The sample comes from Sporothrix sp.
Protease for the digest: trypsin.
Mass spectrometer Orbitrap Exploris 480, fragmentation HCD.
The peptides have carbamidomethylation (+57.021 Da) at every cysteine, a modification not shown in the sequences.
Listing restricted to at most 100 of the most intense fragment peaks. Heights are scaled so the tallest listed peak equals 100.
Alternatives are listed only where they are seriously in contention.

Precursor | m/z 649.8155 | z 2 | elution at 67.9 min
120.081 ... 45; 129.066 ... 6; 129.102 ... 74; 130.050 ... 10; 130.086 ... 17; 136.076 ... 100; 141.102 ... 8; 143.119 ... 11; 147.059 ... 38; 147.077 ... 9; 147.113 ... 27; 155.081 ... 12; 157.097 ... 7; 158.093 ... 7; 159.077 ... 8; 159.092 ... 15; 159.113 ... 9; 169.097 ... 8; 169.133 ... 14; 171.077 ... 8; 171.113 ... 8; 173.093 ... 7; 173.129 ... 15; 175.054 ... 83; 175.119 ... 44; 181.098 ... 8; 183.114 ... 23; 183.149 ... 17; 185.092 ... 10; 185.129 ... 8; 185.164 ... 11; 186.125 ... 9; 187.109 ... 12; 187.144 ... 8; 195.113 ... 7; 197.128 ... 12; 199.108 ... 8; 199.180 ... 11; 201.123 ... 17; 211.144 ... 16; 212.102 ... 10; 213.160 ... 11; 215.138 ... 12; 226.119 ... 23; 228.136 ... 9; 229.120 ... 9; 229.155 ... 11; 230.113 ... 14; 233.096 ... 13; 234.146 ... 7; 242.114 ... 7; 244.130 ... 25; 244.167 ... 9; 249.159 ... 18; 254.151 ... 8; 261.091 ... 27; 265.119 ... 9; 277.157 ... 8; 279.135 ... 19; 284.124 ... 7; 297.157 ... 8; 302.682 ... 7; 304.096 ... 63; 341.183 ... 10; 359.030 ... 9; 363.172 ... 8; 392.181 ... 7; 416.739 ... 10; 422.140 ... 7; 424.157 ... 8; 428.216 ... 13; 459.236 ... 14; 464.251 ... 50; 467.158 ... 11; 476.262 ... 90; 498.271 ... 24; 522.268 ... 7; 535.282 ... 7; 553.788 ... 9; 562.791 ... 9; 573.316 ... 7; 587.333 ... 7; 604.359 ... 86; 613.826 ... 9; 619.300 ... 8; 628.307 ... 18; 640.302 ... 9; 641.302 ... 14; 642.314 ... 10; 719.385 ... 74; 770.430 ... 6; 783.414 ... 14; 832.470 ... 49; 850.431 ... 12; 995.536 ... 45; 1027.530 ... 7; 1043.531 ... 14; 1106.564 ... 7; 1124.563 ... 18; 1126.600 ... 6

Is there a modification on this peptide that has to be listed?
Yes, this peptide carries carbamylation on the N-terminus.

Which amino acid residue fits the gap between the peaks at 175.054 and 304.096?
Here the gap is 129.042, a match for glutamate (E) with its residue mass of 129.043.

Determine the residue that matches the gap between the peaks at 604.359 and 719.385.
The step is 115.026; aspartate (D) has residue mass 115.027 and matches it.

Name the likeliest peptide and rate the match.
- [Carbamyl]-MEYLDKPGFR (confidence 90%)

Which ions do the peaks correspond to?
{"136.076": "Imm-Y", "476.262": "y4", "604.359": "y5", "175.054": "b1", "719.385": "y6", "304.096": "b2", "832.470": "y7", "995.536": "y8", "120.081": "Imm-F", "175.119": "y1", "147.059": "a1", "244.130": "int(DK)", "498.271": "y8 2+", "249.159": "int(YL-CO)", "201.123": "int(LD-CO)", "641.302": "p-NH3 2+", "459.236": "y4-NH3", "155.081": "int(PG)", "467.158": "b3", "416.739": "y7 2+", "341.183": "int(DKP)", "562.791": "y9 2+", "553.788": "y9-H2O 2+", "229.120": "int(LD)", "277.157": "int(YL)", "302.682": "y5 2+", "1106.564": "y9-H2O", "392.181": "int(YLD)", "158.093": "y1-NH3", "587.333": "y5-NH3"}

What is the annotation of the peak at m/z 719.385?
The peak at m/z 719.385 is the ion y6, which here means the last 6 residues (DKPGFR), charge 1+.